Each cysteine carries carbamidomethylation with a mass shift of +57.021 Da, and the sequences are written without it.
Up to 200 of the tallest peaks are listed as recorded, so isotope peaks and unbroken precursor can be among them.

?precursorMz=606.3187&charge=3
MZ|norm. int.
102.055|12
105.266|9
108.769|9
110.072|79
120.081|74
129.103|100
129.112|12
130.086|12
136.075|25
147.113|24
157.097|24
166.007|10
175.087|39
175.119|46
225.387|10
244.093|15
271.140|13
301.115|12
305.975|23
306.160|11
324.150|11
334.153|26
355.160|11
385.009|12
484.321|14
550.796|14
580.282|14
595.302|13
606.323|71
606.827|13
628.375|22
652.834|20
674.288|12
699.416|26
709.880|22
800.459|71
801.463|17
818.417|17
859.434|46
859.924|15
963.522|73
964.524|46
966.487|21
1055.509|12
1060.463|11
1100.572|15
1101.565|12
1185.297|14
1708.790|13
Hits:
* VGNELGFHYTASGPLVR 0.99
Mods: none
Chemical formula: C82H125N23O24
Monoisotopic mass: 1815.9268 Da
Matched intensity: 63%
Cleavages seen: 11 of 16
Protein: Lipoyl synthase, mitochondrial (LIAS, O43766)
Protein positions: 334-350
Fragment assignments:
* 129.103 = a2
* 110.072 = Imm-H
* 120.081 = Imm-F
* 963.522 = y9
* 800.459 = y8
* 859.434 = y16++
* 964.524 = y9 M+1
* 175.119 = y1
* 699.416 = y7
* 136.075 = Imm-Y
* 157.097 = b2
* 628.375 = y6
* 652.834 = y12++
* 801.463 = y8 M+1
* 244.093 = internal-NE
* 1100.572 = y10
* 550.796 = y10++
* 484.321 = y4
* 271.140 = b3
* 129.112 = Imm-R
* 301.115 = internal-GNE
* 102.055 = Imm-E

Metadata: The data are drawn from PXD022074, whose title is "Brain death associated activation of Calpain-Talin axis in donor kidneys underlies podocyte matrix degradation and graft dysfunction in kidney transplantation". Species sampled: Homo sapiens. Sample conditions: run type: fraction series; material: kidney cortex biopsy, pooled; fraction: gel slice 16. Protease: trypsin. The data come from Q Exactive HF.